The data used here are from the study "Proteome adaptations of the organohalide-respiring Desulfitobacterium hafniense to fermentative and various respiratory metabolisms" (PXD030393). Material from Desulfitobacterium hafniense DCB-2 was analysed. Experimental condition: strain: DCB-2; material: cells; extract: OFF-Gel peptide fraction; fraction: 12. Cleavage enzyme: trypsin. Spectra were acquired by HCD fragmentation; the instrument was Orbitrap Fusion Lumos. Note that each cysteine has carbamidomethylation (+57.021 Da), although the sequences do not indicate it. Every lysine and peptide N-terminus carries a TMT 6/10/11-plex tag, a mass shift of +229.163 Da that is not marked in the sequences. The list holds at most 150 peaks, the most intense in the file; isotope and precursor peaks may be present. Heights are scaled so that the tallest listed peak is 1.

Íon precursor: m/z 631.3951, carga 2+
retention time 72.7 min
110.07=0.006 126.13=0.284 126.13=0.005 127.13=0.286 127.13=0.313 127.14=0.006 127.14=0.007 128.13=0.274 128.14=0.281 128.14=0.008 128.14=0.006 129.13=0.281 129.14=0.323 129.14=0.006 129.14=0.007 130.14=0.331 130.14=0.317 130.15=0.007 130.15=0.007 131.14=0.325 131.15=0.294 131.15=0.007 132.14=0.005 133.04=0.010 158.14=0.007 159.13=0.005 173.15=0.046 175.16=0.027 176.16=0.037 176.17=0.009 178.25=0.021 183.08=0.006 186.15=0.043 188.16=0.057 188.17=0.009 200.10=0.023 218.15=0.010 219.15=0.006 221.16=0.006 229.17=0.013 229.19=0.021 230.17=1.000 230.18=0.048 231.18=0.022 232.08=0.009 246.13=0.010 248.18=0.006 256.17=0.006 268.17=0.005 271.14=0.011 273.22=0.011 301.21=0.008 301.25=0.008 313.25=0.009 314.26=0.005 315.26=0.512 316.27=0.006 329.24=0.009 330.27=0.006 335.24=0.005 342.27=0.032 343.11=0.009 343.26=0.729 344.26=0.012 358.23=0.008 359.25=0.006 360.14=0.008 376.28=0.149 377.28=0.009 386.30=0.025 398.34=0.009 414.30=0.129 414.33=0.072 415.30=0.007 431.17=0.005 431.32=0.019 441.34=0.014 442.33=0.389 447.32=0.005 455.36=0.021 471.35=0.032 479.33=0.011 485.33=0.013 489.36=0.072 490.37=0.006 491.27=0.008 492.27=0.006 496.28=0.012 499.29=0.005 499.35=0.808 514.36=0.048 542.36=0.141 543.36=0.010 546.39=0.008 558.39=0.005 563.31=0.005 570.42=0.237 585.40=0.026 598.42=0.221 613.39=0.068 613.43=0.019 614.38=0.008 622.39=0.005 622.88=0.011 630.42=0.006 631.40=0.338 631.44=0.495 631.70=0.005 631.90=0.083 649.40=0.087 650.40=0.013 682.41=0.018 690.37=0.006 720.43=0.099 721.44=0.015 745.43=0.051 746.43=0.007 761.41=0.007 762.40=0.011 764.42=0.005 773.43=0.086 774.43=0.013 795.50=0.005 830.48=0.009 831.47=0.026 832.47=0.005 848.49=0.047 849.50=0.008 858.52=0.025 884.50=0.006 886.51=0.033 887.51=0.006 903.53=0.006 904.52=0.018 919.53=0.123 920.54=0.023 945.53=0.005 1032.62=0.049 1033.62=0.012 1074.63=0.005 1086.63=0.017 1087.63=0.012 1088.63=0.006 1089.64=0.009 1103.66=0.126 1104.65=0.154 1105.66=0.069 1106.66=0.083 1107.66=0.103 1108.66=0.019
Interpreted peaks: 376.28 (y1); 489.36 (y2); 649.40 (y3); 720.43 (y4); 848.49 (y5); 919.53 (y6); 343.26 (b1); 414.30 (b2); 542.36 (b3); 613.39 (b4); 773.43 (b5); 886.51 (b6); 359.25 (y1-NH3); 471.35 (y2-H2O); 831.47 (y5-NH3); 315.26 (a1); 386.30 (a2); 514.36 (a3); 585.40 (a4); 745.43 (a5); 858.52 (a6); 622.39 (parent-H2O²⁺); 622.88 (parent-NH3²⁺); 631.40 (parent²⁺); 271.14 (internal-AQA); 360.14 (internal-QAC); 431.17 (internal-AQAC); 133.04 (Imm-C(cam)); 230.17 (cleaved tag); 126.13 (reporter); 126.13 (reporter); 127.13 (reporter); 127.13 (reporter); 127.14 (reporter); 127.14 (reporter); 128.13 (reporter); 128.14 (reporter); 128.14 (reporter); 128.14 (reporter); 129.13 (reporter); 129.14 (reporter); 129.14 (reporter); 129.14 (reporter); 130.14 (reporter); 130.14 (reporter); 130.15 (reporter); 130.15 (reporter); 131.14 (reporter); 131.15 (reporter); 131.15 (reporter); 132.14 (reporter+i); 231.18 (cleaved tag+i); 316.27 (a1+i); 344.26 (b1+i); 377.28 (y1+i); 415.30 (b2+i); 490.37 (y2+i); 543.36 (b3+i); 631.90 (parent²⁺+i); 650.40 (y3+i); 721.44 (y4+i); 746.43 (a5+i); 774.43 (b5+i); 832.47 (y5-NH3+i); 849.50 (y5+i); 887.51 (b6+i); 920.54 (y6+i)
Putative peptide: LAQACLK
Certainty: high
Runners-up: n/a
Calculated monoisotopic mass: 1260.7630 Da | Precursor mass error: +10.0 ppm | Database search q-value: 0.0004 | Taxon: Desulfitobacterium hafniense | Precursor neutral mass: 1260.776 Da | Residues whose order the peaks leave open: none